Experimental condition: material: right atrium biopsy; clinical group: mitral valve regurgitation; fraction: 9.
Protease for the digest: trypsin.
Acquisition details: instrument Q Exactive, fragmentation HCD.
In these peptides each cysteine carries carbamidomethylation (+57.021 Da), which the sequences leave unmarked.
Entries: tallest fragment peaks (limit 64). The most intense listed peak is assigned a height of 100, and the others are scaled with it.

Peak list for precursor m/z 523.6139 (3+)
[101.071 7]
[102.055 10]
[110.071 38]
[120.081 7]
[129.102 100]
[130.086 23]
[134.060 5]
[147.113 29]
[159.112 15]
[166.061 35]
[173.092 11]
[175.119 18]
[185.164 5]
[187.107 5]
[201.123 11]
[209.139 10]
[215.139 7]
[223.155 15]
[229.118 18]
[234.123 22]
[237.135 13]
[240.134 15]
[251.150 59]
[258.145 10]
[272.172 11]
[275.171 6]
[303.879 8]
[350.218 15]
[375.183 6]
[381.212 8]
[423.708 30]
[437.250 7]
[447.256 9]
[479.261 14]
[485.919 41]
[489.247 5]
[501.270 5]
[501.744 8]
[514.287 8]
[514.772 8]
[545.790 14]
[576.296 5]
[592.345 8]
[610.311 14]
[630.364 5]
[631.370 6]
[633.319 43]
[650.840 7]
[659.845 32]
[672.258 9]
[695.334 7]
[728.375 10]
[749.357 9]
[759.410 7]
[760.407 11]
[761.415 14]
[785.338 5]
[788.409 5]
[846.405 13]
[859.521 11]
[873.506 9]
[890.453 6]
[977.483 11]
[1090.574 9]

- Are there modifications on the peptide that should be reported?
  No modifications to list.

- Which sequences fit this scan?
  IHVELSEKGEATQK
Confidence: 99%

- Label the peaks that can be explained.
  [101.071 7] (Q immonium)
[102.055 10] (E immonium)
[110.071 38] (H immonium)
[120.081 7] (?)
[129.102 100] (y1-H2O)
[130.086 23] (y1-NH3)
[134.060 5] (?)
[147.113 29] (y1)
[159.112 15] (?)
[166.061 35] (?)
[173.092 11] (internal-AT)
[175.119 18] (?)
[185.164 5] (?)
[187.107 5] (?)
[201.123 11] (internal-LS)
[209.139 10] (internal-HV-CO)
[215.139 7] (?)
[223.155 15] (a2)
[229.118 18] (internal-VE)
[234.123 22] (?)
[237.135 13] (internal-HV)
[240.134 15] (b4(2+))
[251.150 59] (b2)
[258.145 10] (y2-NH3)
[272.172 11] (?)
[275.171 6] (y2)
[303.879 8] (?)
[350.218 15] (b3)
[375.183 6] (?)
[381.212 8] (y7(2+))
[423.708 30] (?)
[437.250 7] (?)
[447.256 9] (y4)
[479.261 14] (b4)
[485.919 41] (y13(3+))
[489.247 5] (y9(2+))
[501.270 5] (?)
[501.744 8] (?)
[514.287 8] (?)
[514.772 8] (?)
[545.790 14] (y10(2+))
[576.296 5] (y5)
[592.345 8] (b5)
[610.311 14] (y11(2+))
[630.364 5] (?)
[631.370 6] (?)
[633.319 43] (y6)
[650.840 7] (y12-H2O(2+))
[659.845 32] (y12(2+))
[672.258 9] (?)
[695.334 7] (?)
[728.375 10] (y13(2+))
[749.357 9] (?)
[759.410 7] (?)
[760.407 11] (?)
[761.415 14] (y7)
[785.338 5] (?)
[788.409 5] (?)
[846.405 13] (?)
[859.521 11] (?)
[873.506 9] (?)
[890.453 6] (y8)
[977.483 11] (y9)
[1090.574 9] (y10)